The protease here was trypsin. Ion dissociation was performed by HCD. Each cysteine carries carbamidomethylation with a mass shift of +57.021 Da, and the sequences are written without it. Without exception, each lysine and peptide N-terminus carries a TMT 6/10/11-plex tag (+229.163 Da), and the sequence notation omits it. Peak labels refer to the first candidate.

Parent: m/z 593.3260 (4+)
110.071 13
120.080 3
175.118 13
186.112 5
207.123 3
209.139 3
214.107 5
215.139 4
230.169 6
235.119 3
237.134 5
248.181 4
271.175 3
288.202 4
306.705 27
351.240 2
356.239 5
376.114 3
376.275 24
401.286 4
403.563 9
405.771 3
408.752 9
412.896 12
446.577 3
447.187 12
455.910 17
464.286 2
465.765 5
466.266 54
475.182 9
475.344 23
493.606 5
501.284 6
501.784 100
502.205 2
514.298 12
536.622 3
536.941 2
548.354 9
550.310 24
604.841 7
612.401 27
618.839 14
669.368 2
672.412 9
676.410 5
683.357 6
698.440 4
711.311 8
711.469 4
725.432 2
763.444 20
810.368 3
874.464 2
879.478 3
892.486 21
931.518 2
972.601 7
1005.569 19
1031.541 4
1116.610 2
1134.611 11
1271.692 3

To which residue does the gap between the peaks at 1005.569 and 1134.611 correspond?
A difference of 129.042 is observed; it matches glutamate (E), residue mass 129.043.

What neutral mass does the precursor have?
The calculation (m/z − 1.00728) × 4 returns 2369.275 Da.

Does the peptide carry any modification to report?
The answer is no.

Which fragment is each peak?
175.118: y1, 288.202: y2, 401.286: y3, 548.354: y4, 676.410: y5, 763.444: y6, 892.486: y7, 1005.569: y8, 1134.611: y9, 351.240: b2(2+), 408.752: b3(2+), 931.518: b4, 466.266: b4(2+), 501.784: b5(2+), 550.310: b6(2+), 618.839: b7(2+), 412.896: b7(3+), 683.357: b8(2+), 455.910: b8(3+), 493.606: b9(3+), 536.622: b10(3+), 271.175: y2-17, 1116.610: y9-18, 207.123: internal PH-28, 235.119: internal PH, 110.071: imm. H, 120.080: imm. F, 230.169: whole tag

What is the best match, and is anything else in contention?
NKDDAPHELESQFILR [almost certain]

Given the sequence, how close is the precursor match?
The m/z calculates to 593.3259, so the error is +0.2 ppm.